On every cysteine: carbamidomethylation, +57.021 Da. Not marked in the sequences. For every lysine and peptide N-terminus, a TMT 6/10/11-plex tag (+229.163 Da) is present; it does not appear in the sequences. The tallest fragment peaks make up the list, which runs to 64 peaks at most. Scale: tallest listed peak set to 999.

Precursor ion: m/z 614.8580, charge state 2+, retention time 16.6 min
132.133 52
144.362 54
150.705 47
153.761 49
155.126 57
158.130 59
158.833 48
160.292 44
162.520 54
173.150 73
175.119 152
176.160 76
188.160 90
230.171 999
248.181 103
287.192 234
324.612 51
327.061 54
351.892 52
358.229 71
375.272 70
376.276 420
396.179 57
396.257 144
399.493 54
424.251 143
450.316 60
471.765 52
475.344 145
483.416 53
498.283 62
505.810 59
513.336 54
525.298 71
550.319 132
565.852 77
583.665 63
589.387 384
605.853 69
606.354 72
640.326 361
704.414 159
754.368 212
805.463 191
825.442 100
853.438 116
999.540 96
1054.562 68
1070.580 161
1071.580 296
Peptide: GHTDNVK
Posterior probability: 99%
Monoisotopic mass: 1227.6977 Da | Error: +3.0 ppm | Share of listed intensity explained: 60% | Bond coverage: 6 of 6 | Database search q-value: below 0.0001 | Protein's organism: Mus musculus | Measured neutral mass: 1227.701 Da
Marked peaks: 230.171 is intact tag, 287.192 is b1, 376.276 is y1, 396.257 is a2, 424.251 is b2, 471.765 is y6^2, 475.344 is y2, 525.298 is b3, 589.387 is y3, 605.853 is precursor-H2O^2, 606.354 is precursor-H2O^2 M+1, 640.326 is b4, 704.414 is y4, 754.368 is b5, 805.463 is y5, 825.442 is a6, 853.438 is b6

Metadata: Source organism: Mus musculus. The sample: material: spinal cord, Triton X-100 insoluble fraction; extract: 0.5% Triton X-100 insoluble fraction. Enzyme used for proteolysis: trypsin. Mass spectrometer used: Orbitrap Fusion Lumos.